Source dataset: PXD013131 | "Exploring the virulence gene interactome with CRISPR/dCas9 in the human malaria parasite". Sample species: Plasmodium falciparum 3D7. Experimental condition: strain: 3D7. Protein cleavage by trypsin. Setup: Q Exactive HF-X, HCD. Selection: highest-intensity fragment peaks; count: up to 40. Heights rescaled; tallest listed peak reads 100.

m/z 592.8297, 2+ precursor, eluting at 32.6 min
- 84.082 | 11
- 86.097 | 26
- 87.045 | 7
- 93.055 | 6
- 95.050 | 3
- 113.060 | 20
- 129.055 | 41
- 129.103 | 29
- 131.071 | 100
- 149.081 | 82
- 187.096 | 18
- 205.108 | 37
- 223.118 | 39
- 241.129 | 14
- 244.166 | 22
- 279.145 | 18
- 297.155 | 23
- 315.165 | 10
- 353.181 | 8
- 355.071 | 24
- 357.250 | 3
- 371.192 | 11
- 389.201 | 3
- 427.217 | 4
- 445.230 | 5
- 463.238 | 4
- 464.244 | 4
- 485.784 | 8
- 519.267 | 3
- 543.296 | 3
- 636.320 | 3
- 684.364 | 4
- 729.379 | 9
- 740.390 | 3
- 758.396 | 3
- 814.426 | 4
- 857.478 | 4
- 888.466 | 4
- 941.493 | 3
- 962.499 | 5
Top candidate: VDIKNEELPK (high)
PTMs: none
Chemical formula: C52H89N13O18
Calculated mass: 1183.6449 Da
Error: -0.0 ppm
Explained intensity: 19%
Cleavages seen: 6 of 9
Protein's organism: Plasmodium falciparum
Neutral mass: 1183.645 Da
Order not shown by the fragments: N5-E7, P9-K10
Peaks accounted for:
- imm. K-NH3, 84.082
- imm. L/I, 86.097
- y1-H2O+, 129.103
- y2+, 244.166
- y3+, 357.250
- y8++, 485.784
- y9++, 543.296
- y6+, 729.379
- y7+, 857.478
- b8+, 941.493